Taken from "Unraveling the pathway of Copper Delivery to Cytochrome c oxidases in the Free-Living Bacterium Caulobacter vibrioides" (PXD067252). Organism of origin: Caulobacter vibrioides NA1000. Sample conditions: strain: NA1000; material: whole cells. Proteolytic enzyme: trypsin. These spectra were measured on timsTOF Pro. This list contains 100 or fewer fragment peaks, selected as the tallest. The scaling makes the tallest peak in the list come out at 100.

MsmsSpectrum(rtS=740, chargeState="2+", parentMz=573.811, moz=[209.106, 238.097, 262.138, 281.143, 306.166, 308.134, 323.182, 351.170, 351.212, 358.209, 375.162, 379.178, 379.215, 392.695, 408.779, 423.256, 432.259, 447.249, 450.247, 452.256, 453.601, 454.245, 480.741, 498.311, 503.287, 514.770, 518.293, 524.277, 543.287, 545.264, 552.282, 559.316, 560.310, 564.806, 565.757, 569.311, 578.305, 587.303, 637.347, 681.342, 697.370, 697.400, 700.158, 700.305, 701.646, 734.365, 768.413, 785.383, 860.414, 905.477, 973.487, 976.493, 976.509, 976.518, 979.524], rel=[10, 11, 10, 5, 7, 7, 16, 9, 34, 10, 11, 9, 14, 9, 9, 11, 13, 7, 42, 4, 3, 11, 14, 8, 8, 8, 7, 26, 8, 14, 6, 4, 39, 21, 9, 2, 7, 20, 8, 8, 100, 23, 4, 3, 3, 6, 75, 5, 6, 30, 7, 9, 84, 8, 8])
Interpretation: VAAHAHGASGIR (prob. 99%)
Mods: none | Formula: C48H79N19O14 | Calculated mass: 1145.6054 Da | Share of listed intensity explained: 62% | Bond coverage: 8 of 11 | Protein's organism: Caulobacter vibrioides
Peak annotations: 432.259 -> y4, 503.287 -> y5, 560.310 -> y6, 697.370 -> y7, 768.413 -> y8, 905.477 -> y9, 976.509 -> y10, 524.277 -> y11++, 379.215 -> b4, 450.247 -> b5, 587.303 -> b6, 543.287 -> y6-NH3, 392.695 -> b9-H2O++, 351.212 -> a4, 564.806 -> parent-H2O++